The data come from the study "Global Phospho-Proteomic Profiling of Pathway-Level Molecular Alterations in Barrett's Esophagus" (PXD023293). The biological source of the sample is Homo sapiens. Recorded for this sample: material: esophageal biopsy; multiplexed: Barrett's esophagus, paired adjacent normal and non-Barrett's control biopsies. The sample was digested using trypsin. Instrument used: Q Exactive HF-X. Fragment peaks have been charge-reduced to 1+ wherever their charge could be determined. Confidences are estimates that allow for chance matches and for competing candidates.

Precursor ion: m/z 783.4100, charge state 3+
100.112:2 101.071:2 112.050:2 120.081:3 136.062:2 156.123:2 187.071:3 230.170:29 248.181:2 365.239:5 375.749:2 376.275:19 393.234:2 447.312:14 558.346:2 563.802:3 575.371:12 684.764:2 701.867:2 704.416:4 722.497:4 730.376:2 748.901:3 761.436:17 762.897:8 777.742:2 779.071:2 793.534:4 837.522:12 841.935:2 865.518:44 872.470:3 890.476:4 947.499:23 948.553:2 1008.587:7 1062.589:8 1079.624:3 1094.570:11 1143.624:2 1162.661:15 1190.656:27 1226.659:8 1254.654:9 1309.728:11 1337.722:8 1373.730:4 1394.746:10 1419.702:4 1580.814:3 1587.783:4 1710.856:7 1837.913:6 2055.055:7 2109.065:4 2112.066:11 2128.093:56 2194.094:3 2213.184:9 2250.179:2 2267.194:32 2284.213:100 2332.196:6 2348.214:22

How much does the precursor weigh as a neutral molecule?
2347.208 Da, where the mass equals 3 times (m/z − 1.00728).

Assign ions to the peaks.
865.518: b3, 230.170: cleaved tag, 1190.656: b6-CH4SO, 947.499: y7, 2348.214: parent, 376.275: y1, 761.436: y5, 447.312: y2, 575.371: y3, 837.522: a3, 1094.570: y8, 1394.746: b8-CH4SO, 1254.654: b6, 1226.659: a6, 1337.722: b7-CH4SO, 1837.913: b12-CH4SO, 365.239: a1, 704.416: y4, 1587.783: b9, 1419.702: y11-CH4SO, 890.476: y6, 722.497: a2, 1580.814: b10-CH4SO, 872.470: y6-H2O, 563.802: b5++, 120.081: F immonium, 558.346: y3-NH3, 393.234: b1, 375.749: b2++, 948.553: b4-CH4SO, 101.071: Q immonium

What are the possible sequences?
[+229.1629]-YK[+229.1629]DM[+15.9949]NQFGEGEQAK[+229.1629]
P(correct): 0.99